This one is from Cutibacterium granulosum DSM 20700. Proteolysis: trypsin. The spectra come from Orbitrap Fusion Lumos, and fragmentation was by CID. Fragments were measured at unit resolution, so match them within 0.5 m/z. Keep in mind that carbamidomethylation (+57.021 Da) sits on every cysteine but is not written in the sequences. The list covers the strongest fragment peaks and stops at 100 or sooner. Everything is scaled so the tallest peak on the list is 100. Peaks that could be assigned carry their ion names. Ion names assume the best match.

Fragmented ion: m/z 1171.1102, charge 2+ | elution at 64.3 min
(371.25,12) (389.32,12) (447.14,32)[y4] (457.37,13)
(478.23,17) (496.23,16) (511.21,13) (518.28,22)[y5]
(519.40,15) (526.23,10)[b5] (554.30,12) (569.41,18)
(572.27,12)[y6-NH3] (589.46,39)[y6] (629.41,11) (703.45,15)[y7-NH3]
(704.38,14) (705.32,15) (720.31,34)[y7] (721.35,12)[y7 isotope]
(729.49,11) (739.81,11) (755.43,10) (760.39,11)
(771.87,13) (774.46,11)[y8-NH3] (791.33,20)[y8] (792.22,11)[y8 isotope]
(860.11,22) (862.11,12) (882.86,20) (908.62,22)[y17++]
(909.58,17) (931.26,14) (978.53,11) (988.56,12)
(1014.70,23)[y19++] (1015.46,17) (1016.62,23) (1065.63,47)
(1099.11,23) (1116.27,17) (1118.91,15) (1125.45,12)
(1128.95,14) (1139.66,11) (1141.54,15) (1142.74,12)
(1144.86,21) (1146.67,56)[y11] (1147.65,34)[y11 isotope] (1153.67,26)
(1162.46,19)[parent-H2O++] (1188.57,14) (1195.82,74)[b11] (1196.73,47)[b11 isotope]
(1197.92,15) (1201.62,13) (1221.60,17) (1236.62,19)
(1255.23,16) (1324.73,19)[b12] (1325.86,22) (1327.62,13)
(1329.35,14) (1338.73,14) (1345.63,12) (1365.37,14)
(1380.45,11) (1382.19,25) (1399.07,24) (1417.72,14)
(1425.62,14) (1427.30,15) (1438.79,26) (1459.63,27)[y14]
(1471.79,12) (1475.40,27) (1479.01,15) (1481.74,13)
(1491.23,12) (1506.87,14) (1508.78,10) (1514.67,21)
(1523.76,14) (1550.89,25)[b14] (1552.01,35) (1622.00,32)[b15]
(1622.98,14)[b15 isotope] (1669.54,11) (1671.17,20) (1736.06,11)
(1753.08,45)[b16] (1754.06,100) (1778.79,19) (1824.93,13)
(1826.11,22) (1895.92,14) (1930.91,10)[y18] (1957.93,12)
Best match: IVTPDSLRPTDEILAMAADNAK
Probability correct: 99%
Intensity explained: 34% | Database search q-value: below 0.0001 | Source protein: Ornithine carbamoyltransferase (L860_04515, A0A9X5R4B1) | Location: 186-207 | Organism: Cutibacterium granulosum | Measured neutral mass: 2340.206 Da | Order taken from the database: I1-T3, S6-R8, P9-D11, D19-K22